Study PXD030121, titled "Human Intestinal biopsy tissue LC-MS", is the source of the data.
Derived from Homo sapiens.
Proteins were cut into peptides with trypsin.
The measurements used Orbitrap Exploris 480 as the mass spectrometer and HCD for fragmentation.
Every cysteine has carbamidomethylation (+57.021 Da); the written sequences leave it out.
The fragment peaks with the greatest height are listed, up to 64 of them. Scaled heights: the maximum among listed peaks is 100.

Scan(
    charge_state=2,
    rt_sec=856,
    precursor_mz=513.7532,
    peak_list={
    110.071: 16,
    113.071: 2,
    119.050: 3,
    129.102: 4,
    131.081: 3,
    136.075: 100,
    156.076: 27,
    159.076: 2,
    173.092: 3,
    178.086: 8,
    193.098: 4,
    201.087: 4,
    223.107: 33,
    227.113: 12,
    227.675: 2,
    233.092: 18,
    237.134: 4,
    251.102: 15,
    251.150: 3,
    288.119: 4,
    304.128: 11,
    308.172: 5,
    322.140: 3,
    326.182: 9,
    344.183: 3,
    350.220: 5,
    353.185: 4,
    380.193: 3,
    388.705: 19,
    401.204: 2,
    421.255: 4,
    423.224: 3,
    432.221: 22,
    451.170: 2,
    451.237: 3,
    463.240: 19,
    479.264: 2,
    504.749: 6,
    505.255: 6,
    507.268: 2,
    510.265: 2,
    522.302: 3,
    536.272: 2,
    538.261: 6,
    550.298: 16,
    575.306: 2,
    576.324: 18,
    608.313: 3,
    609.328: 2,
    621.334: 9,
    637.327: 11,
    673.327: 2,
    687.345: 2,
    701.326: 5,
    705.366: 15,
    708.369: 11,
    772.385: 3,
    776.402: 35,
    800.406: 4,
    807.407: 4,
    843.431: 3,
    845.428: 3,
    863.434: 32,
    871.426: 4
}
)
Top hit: YSAELHVAH
Confidence: 99%
Monoisotopic mass: 1025.4930 Da
Precursor mass error: -1.2 ppm
Matched intensity: 79%
Protein match: Carbonic anhydrase 1 (CA1, P00915)
Location: 115-123
Observed mass: 1025.492 Da
Residues the ladder does not order: none
Annotated peaks:
156.076  y1
227.113  y2
326.182  y3
463.240  y4
576.324  y5
705.366  y6
353.185  y6 2+
776.402  y7
388.705  y7 2+
863.434  y8
432.221  y8 2+
251.102  b2
322.140  b3
701.326  b6
871.426  b8
308.172  y3-H2O
344.183  y6-H2O 2+
845.428  y8-H2O
233.092  b2-H2O
304.128  b3-H2O
223.107  a2
673.327  a6
843.431  a8
504.749  p-H2O 2+
131.081  SA-CO internal
159.076  SA internal
173.092  AE-CO internal
201.087  AE internal
237.134  HV internal
251.150  LH internal
288.119  SAE internal
350.220  LHV internal
380.193  ELH internal
401.204  SAEL internal
421.255  LHVA internal
110.071  imm. H
136.075  imm. Y